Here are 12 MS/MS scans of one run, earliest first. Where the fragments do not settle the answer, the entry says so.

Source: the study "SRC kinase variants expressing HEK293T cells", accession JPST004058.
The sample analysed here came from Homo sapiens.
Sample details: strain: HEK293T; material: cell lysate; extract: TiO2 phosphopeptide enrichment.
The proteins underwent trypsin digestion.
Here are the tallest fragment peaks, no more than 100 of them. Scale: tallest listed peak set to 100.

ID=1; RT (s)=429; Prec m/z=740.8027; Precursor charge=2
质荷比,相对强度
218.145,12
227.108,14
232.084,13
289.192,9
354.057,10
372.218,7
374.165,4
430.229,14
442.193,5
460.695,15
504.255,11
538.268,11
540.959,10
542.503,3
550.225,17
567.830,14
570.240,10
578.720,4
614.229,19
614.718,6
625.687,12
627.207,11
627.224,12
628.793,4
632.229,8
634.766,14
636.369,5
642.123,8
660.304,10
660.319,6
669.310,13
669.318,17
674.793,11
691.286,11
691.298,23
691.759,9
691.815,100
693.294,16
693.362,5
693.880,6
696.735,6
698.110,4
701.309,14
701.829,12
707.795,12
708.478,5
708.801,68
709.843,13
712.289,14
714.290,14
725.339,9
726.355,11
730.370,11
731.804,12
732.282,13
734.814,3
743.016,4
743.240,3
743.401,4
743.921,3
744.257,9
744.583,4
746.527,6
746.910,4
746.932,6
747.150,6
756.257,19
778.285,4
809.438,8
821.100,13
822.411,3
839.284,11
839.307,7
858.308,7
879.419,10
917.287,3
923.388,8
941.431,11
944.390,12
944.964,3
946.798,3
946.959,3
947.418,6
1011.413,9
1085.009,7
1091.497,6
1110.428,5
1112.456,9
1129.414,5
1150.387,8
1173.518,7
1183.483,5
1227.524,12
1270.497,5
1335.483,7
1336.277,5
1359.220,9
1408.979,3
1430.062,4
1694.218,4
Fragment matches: 289.192 = y3 +AAK, 725.339 = y7, 941.431 = y9 +SE, 627.207 = b5, 756.257 = b6 +E, 632.229 = b11^2, 570.240 = y11-H3PO4^2, 839.284 = b7-H2O, 947.418 = b9-H3PO4, 1270.497 = b12-CH4SO, 691.815 = p-H3PO4^2, 708.801 = p-CH4SO^2, 731.804 = p-H2O^2, 732.282 = p-NH3^2
Top candidate: SRS[Phospho]ESETSTM[Oxidation]AAK
Reliability: 50%
Alternative assignments: S[Phospho]RSESETSTM[Oxidation]AAK (prob. 45%)
The fragments leave the site open.
Source protein: Protein ARK2N (ARK2N, Q96B23)

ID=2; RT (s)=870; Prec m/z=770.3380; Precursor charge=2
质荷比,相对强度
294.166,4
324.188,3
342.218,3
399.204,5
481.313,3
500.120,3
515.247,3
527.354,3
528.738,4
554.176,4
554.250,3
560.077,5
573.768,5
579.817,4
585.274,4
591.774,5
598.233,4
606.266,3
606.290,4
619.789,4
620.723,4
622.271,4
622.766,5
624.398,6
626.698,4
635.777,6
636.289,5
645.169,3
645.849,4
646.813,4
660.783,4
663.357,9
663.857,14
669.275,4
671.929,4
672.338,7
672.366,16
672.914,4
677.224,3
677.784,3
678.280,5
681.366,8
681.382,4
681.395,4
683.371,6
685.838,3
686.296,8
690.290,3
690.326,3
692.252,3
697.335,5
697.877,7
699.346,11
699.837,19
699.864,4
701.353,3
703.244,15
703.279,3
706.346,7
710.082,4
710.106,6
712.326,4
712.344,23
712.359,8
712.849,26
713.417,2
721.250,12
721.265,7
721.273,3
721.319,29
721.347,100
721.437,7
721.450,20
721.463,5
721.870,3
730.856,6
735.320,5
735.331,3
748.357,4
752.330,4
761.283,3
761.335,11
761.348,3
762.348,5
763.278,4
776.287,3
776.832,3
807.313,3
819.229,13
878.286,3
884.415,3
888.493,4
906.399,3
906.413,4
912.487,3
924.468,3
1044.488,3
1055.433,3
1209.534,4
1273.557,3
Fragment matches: 624.398 = y5, 721.450 = y6 +P, 1055.433 = y8 +S[Phospho]S[Phospho], 622.271 = y10^2 +TS, 686.296 = y11^2 +Q, 819.229 = b7, 1044.488 = y9-H3PO4, 677.784 = y11-NH3^2, 685.838 = y12-H3PO4^2, 554.250 = b6-H3PO4, 721.250 = b7-H3PO4, 721.347 = p-H3PO4^2, 761.335 = p-H2O^2
Top candidate: APQTSS[Phospho]S[Phospho]PPPVRR
Reliability: 45%
Alternative assignments: APQTS[Phospho]SS[Phospho]PPPVRR (prob. 30%); APQT[Phospho]SSS[Phospho]PPPVRR (prob. 15%)
The fragments leave the site open.
Source protein: Serine/arginine repetitive matrix protein 1 (SRRM1, Q8IYB3)

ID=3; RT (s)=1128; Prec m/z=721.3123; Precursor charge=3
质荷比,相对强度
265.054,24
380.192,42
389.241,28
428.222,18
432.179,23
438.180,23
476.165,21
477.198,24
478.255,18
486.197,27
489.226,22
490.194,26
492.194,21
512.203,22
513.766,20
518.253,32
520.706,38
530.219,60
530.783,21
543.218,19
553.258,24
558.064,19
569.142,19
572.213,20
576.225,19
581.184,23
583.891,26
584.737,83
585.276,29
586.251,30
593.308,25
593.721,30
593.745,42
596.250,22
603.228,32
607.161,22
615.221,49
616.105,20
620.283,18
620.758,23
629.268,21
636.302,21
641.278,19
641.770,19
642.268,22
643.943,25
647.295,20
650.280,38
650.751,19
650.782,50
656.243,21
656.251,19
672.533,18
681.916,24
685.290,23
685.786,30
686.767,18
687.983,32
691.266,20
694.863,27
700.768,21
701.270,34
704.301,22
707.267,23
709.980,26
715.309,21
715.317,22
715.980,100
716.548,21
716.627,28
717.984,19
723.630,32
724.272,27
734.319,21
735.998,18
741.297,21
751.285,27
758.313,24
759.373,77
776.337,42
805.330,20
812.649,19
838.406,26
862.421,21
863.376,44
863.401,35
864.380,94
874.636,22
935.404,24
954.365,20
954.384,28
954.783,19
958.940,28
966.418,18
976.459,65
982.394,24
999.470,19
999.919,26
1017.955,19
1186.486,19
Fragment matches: 518.253 = y4, 647.295 = y5 +E, 776.337 = y6 +E, 863.376 = y7 +S, 976.459 = y8 +L, 966.418 = y16^2, 486.197 = b8^2, 1186.486 = b10 +SQ, 593.745 = b10^2, 650.280 = b11^2 +L, 758.313 = b13^2 +SE, 954.365 = b8-NH3, 477.198 = b8-H2O^2, 520.706 = b9-H2O^2, 584.737 = b10-H2O^2, 641.278 = b11-H2O^2, 641.770 = b11-NH3^2, 685.290 = b12-NH3^2, 999.919 = b17-NH3^2, 715.309 = p-H2O^3, 642.268 = b11-NH3^2 isotope, 650.782 = b11^2 isotope, 685.786 = b12-NH3^2 isotope
Top candidate: ETQTHENMSQLSEEEQNK
Reliability: 90%
Modifications: none | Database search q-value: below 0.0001 | Source protein: Kanadaptin (SLC4A1AP, Q9BWU0)

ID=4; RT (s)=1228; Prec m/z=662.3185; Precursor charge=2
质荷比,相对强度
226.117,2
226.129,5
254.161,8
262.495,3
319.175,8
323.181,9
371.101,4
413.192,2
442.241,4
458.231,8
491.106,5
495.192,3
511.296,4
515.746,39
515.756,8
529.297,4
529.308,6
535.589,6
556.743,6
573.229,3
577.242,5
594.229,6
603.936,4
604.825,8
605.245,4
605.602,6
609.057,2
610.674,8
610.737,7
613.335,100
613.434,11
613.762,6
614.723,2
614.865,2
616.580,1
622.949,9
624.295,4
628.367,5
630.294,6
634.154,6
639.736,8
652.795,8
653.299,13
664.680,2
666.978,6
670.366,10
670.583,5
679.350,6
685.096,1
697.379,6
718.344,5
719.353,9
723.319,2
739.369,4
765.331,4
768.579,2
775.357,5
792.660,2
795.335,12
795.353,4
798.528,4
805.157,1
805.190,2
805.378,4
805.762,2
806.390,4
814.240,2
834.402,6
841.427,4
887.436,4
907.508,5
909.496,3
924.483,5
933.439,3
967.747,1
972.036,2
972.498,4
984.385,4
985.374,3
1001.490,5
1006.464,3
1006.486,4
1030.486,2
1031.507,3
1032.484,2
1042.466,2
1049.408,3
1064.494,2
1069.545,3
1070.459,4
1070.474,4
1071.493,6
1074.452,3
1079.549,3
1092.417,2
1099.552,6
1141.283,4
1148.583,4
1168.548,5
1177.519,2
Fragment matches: 529.297 = y5, 628.367 = y6 +V, 795.353 = y7 +S[Phospho], 1070.474 = y10 +SST, 254.161 = b2 +RP, 795.335 = b7, 1177.519 = b11, 697.379 = y7-H3PO4, 972.498 = y10-H3PO4, 1069.545 = y11-H3PO4, 323.181 = b3-H2O, 907.508 = b9-H3PO4, 1079.549 = b11-H3PO4, 613.335 = p-H3PO4^2
Top candidate: RPSSTS[Phospho]VPLGDK
Reliability: 70%
Alternative assignments: RPS[Phospho]STSVPLGDK (prob. 15%); RPSST[Phospho]SVPLGDK (prob. 5%); RPSS[Phospho]TSVPLGDK (prob. 5%)
The fragments leave the site open.
Source protein: Nuclear distribution protein nudE homolog 1 (NDE1, Q9NXR1)

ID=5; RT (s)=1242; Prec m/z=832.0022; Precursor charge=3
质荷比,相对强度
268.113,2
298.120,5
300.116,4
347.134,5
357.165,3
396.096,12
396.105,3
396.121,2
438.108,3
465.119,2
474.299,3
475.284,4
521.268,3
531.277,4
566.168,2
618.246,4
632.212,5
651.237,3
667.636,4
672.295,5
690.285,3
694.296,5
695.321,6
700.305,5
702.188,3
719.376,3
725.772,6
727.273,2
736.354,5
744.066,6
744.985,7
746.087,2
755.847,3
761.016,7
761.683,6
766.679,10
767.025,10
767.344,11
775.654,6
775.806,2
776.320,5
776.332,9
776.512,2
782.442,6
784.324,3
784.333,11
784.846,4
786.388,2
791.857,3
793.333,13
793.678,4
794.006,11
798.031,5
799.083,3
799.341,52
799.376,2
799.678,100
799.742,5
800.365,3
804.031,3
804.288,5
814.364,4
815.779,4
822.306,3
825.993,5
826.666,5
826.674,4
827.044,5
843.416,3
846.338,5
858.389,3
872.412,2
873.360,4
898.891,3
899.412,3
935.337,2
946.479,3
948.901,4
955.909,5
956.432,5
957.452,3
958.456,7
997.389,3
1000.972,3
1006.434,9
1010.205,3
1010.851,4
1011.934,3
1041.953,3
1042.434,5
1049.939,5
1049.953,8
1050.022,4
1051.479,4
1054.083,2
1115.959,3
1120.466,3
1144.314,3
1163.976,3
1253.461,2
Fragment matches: 475.284 = y4, 946.479 = y8, 898.891 = y16^2, 955.909 = y17^2 +N, 1006.434 = y18^2 +T, 1049.953 = y19^2 +S, 700.305 = y19^3, 1163.976 = y21^2 +PM, 776.332 = y21^3, 396.096 = b3 +S[Phospho]PM, 957.452 = y18-H3PO4^2, 1000.972 = y19-H3PO4^2, 298.120 = b3-H3PO4, 465.119 = b4-H2O, 566.168 = b5-H2O, 873.360 = b9-H3PO4, 725.772 = b14-H3PO4^2, 815.779 = b15-NH3^2, 799.341 = p-H3PO4^3, 825.993 = p-H2O^3, 799.678 = p-H3PO4^3 isotope
Top candidate: S[Phospho]PMSTNSSVHTGS[Phospho]DVEQDAEKK
Reliability: 50%
Alternative assignments: S[Phospho]PMSTNSSVHT[Phospho]GSDVEQDAEKK (prob. 20%); S[Phospho]PMSTNSS[Phospho]VHTGSDVEQDAEKK (prob. 10%); S[Phospho]PMSTNS[Phospho]SVHTGSDVEQDAEKK (prob. 5%)
The fragments leave the site open.
Source protein: MYND-type zinc finger-containing chromatin reader ZMYND8 (ZMYND8, Q9ULU4)

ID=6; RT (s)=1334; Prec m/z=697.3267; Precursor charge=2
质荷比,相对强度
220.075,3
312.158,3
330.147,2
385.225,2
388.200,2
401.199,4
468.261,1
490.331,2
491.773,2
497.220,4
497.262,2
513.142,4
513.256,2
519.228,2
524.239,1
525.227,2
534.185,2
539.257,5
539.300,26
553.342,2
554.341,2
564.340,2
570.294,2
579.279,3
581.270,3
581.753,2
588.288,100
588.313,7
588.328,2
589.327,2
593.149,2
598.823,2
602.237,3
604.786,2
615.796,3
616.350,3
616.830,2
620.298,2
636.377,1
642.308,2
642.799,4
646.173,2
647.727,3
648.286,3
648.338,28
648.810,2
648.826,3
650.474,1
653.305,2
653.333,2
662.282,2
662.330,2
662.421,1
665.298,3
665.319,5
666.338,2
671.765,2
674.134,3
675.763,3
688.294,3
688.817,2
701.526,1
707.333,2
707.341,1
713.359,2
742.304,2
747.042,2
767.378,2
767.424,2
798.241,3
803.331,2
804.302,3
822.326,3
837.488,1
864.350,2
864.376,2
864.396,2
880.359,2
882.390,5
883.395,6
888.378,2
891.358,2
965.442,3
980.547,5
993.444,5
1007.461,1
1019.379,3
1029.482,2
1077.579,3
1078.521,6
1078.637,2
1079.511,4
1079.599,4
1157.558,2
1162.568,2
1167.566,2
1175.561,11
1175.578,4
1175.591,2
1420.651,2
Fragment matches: 539.257 = y4, 767.378 = y6 +DL, 882.390 = y7 +D, 1078.521 = y9 +PV, 1175.578 = y10 +P, 588.288 = y10^2, 742.304 = b7, 864.396 = y7-H2O, 980.547 = y9-H3PO4, 1077.579 = y10-H3PO4, 1157.558 = y10-H2O, 539.300 = y10-H3PO4^2, 579.279 = y10-H2O^2, 648.338 = p-H3PO4^2, 688.817 = p-NH3^2, 883.395 = y7 isotope
Top candidate: M[Oxidation]APPVDDLS[Phospho]PKK
Reliability: 99%
Modifications: oxidation on M1 and phosphorylation on S9 | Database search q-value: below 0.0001 | Source protein: PHD finger protein 3 (PHF3, Q92576)

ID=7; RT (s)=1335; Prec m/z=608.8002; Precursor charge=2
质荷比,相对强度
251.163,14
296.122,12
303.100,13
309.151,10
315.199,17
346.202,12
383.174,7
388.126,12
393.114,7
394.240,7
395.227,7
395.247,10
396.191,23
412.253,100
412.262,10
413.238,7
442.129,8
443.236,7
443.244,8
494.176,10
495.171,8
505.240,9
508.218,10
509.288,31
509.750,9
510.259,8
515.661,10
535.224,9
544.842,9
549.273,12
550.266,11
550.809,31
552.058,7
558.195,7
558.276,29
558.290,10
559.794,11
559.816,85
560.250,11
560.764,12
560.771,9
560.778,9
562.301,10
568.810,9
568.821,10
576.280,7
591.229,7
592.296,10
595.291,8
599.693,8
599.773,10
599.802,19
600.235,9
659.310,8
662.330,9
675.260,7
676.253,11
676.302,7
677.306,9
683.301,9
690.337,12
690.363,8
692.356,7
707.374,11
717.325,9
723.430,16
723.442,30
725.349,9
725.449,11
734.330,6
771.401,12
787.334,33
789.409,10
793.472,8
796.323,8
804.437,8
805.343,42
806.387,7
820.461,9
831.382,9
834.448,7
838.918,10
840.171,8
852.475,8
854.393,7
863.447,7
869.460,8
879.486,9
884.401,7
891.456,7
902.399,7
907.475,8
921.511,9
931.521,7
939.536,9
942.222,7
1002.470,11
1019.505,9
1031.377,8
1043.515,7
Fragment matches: 315.199 = y3 +PAK, 412.253 = y4 +P, 723.442 = y7 +PTL, 509.750 = y9^2 +QS[Phospho], 558.276 = y10^2 +P, 591.229 = b5, 805.343 = b7 +TL, 902.399 = b8 +P, 394.240 = y4-H2O, 395.227 = y4-NH3, 509.288 = y10-H3PO4^2, 549.273 = y10-H2O^2, 309.151 = b3-H2O, 396.191 = b4-H3PO4, 707.374 = b7-H3PO4, 787.334 = b7-H2O, 804.437 = b8-H3PO4, 884.401 = b8-H2O, 559.816 = p-H3PO4^2, 599.802 = p-H2O^2, 393.114 = internal PQS[Phospho]
Top candidate: TPQS[Phospho]PTLPPAK
Reliability: 99%
Modifications: phosphorylation on S4 | Source protein: Coxsackievirus and adenovirus receptor (CXADR, P78310)

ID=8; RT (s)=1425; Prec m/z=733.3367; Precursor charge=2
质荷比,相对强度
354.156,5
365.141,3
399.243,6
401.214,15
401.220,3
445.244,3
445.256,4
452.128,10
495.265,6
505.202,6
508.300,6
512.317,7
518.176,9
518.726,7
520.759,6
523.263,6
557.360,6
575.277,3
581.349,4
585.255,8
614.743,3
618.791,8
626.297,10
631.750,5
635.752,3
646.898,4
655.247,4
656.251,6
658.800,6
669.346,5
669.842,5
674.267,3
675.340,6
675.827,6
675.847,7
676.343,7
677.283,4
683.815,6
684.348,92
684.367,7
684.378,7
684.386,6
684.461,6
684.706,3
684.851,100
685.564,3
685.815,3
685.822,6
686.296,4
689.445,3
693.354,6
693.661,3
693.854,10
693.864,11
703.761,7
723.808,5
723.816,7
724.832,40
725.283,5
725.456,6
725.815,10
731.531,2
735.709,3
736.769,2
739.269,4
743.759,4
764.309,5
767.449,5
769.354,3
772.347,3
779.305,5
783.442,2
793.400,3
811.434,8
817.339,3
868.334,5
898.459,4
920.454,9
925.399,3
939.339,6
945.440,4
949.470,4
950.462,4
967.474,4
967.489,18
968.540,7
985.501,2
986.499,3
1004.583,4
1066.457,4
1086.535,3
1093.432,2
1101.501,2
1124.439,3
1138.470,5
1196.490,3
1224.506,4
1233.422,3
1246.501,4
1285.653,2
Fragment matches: 401.214 = y3 +PER, 655.247 = y5 +SS[Phospho], 1196.490 = y10, 512.317 = b4, 811.434 = b7 +SPD, 898.459 = b8 +S, 769.354 = y7-H3PO4, 581.349 = b5-H2O, 967.489 = b9-H3PO4, 783.442 = a7, 684.348 = p-H3PO4^2, 724.832 = p-NH3^2
Top candidate: RLEISPDSS[Phospho]PER
Reliability: 95%
Modifications: phosphorylation on S9 | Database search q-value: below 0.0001 | Source protein: Plakophilin-2 (PKP2, Q99959)

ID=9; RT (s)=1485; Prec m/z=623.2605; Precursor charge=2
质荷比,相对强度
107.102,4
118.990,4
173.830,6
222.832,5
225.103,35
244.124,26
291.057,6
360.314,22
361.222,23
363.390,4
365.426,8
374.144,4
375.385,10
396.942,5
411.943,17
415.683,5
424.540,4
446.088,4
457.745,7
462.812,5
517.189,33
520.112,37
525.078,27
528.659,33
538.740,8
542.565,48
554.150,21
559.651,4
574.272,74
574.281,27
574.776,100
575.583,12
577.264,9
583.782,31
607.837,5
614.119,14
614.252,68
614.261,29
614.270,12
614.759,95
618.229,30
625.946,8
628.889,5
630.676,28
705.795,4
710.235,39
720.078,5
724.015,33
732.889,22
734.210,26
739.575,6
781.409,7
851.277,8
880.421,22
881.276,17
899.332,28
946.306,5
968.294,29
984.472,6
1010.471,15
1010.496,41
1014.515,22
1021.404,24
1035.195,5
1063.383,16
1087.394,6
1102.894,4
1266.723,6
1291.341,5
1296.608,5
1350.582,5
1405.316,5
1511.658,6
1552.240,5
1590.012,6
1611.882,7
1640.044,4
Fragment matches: 1021.404 = y9, 225.103 = b2 +HS, 1010.471 = y10-H3PO4, 734.210 = b7-H2O, 881.276 = b8-H2O, 574.272 = p-H3PO4^2, 614.252 = p-H2O^2, 614.759 = p-NH3^2, 574.776 = p-H3PO4^2 isotope
Top candidate: HSS[Phospho]SGDTFSLK
Reliability: 25%
Alternative assignments: HSSS[Phospho]GDTFSLK (prob. 20%); HS[Phospho]SSGDTFSLK (prob. 10%); other (prob. 45%)
The fragments leave the site open.

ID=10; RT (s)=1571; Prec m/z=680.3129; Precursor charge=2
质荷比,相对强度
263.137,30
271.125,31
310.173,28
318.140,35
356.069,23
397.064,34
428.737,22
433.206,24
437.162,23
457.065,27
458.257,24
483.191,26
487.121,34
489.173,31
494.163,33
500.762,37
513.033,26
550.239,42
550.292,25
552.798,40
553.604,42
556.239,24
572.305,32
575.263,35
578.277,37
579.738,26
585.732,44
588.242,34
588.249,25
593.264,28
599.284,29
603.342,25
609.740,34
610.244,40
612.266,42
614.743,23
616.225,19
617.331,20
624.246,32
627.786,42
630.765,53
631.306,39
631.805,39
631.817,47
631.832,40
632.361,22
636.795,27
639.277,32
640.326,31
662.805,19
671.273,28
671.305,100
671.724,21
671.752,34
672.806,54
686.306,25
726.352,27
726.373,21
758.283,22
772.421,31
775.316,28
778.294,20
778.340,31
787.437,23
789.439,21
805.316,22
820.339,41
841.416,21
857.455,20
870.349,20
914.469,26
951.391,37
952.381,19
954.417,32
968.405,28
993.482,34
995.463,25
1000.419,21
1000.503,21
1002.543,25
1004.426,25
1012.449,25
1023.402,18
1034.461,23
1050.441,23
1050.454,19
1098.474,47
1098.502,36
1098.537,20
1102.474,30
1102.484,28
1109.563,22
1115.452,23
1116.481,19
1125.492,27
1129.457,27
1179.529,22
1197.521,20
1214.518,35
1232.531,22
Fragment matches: 310.173 = y2 +YK, 572.305 = y4 +YV, 772.421 = y6 +SI, 1102.484 = y8 +SY[Phospho], 951.391 = b7, 1050.454 = b8 +V, 1214.518 = y9-NH3, 671.305 = p-H2O^2
Top candidate: KESY[Phospho]SIYVYK
Reliability: 80%
Alternative assignments: KES[Phospho]YSIYVYK (prob. 5%)
The fragments leave the site open.

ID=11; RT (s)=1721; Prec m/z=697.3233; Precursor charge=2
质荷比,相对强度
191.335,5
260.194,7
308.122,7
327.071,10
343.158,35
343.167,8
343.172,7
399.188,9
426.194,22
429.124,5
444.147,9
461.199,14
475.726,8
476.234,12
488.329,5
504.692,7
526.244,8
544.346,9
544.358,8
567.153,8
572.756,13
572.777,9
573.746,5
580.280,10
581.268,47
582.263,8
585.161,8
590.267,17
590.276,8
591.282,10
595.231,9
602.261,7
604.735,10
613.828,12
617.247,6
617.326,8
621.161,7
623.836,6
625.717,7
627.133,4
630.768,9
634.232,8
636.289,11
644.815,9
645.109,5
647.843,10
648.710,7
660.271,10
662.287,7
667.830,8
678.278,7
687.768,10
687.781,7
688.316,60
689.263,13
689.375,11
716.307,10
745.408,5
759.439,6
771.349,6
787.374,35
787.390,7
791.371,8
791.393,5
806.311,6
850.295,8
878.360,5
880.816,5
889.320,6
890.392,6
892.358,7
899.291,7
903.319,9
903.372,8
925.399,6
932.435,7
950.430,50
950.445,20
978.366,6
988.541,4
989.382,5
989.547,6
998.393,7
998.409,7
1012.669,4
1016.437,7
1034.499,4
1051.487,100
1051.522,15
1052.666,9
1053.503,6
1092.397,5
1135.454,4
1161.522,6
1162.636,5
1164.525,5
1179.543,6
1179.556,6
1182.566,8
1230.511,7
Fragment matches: 260.194 = y2 +LK, 544.346 = y5 +GQV, 787.374 = y6 +Y[Phospho], 950.445 = y7 +Y, 475.726 = y7^2, 1051.487 = y8 +T, 526.244 = y8^2, 1179.543 = y9 +Q, 590.276 = y9^2, 343.158 = b3 +DVQ, 850.295 = b6 +TYY[Phospho], 1161.522 = y9-H2O, 581.268 = y9-H2O^2, 426.194 = b4-H2O, 889.320 = b7-H2O, 1230.511 = b10-NH3, 688.316 = p-H2O^2
Top candidate: DVQTYY[Phospho]GQVLK
Reliability: 99%
Modifications: phosphorylation on Y6 | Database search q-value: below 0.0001 | Source protein: Arsenite methyltransferase (AS3MT, Q9HBK9)

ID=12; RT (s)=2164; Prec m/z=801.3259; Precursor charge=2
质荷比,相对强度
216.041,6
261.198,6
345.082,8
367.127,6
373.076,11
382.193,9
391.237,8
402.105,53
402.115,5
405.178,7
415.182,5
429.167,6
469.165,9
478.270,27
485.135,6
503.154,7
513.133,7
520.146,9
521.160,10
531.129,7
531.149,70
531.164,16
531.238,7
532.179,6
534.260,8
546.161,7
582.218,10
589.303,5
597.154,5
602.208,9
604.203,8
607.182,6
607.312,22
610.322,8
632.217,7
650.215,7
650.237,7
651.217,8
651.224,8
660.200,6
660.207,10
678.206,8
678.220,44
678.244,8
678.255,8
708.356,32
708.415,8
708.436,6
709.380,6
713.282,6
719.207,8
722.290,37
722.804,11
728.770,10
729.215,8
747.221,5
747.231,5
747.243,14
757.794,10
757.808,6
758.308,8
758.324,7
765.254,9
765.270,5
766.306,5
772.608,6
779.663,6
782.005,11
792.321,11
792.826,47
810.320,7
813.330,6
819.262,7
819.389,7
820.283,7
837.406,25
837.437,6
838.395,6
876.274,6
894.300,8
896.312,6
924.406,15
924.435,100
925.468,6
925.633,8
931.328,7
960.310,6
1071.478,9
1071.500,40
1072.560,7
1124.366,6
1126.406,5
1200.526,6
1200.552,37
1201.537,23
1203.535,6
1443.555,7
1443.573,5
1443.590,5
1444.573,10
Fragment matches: 391.237 = y3 +MLK, 478.270 = y4 +S, 607.312 = y5 +E, 708.356 = y6 +T, 837.406 = y7 +E, 924.435 = y8 +S, 1071.500 = y9 +F, 1200.552 = y10 +E, 1443.573 = y11 +Y[Phospho], 722.290 = y11^2, 757.808 = y12^2 +A, 402.105 = b3 +SAY[Phospho], 531.149 = b4 +E, 678.220 = b5 +F, 765.254 = b6 +S, 894.300 = b7 +E, 1124.366 = b9 +TE, 589.303 = y5-H2O, 819.389 = y7-H2O, 713.282 = y11-H2O^2, 513.133 = b4-H2O, 660.207 = b5-H2O, 747.243 = b6-H2O, 876.274 = b7-H2O, 503.154 = a4, 792.321 = p-H2O^2, 792.826 = p-NH3^2, 520.146 = internal Y[Phospho]EF, 607.182 = internal Y[Phospho]EFS, 216.041 = imm Y(ph), 758.308 = y12^2 isotope
Top candidate: SAY[Phospho]EFSETESMLK
Reliability: 99%
Modifications: phosphorylation on Y3 | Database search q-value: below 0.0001 | Source protein: Leukotriene A-4 hydrolase (LTA4H, P09960)